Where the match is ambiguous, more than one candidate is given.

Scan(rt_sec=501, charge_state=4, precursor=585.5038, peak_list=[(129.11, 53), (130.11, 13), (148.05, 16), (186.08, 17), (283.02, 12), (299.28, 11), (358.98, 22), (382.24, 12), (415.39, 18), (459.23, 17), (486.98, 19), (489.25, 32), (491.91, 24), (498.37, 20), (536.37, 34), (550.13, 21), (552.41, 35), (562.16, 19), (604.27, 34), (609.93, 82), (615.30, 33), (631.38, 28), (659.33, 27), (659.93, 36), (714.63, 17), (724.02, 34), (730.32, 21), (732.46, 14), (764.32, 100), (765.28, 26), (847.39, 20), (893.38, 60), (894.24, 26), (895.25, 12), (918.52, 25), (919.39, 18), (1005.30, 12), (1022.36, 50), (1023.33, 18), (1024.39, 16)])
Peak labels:
148.05: y1
489.25: y5
604.27: y6
732.46: y8
847.39: y9
918.52: y10
552.41: y12^2
609.93: y13^2
659.33: y14^2
724.02: y15^2
186.08: b2
459.23: b5
562.16: b6
764.32: b8
893.38: b9
1022.36: b10
498.37: b15^3
1005.30: b10-NH3
765.28: b8+i
894.24: b9+i
919.39: y10+i
1023.33: b10+i
Peptide: KGTGDCSDEEVDGKADGADAKAAE
ID confidence: 99%
PTMs: none; Bond coverage: 14 of 23; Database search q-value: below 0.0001; From protein: Myosin-9 (Myh9, Q8VDD5); Location: 1937-1960; Observed mass: 2337.986 Da

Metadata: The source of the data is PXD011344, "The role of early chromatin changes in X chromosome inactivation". The sample comes from Mus musculus. Conditions of this sample: strain: TX1072 female embryonic stem cell line or derived clone; material: embryonic stem cell nuclear extract; extract: anti-FLAG immunoprecipitation, on-bead digest. The enzyme used for digestion was trypsin. The measurements used Orbitrap Fusion as the mass spectrometer and HCD for fragmentation. Fragment tolerance: 0.5 m/z.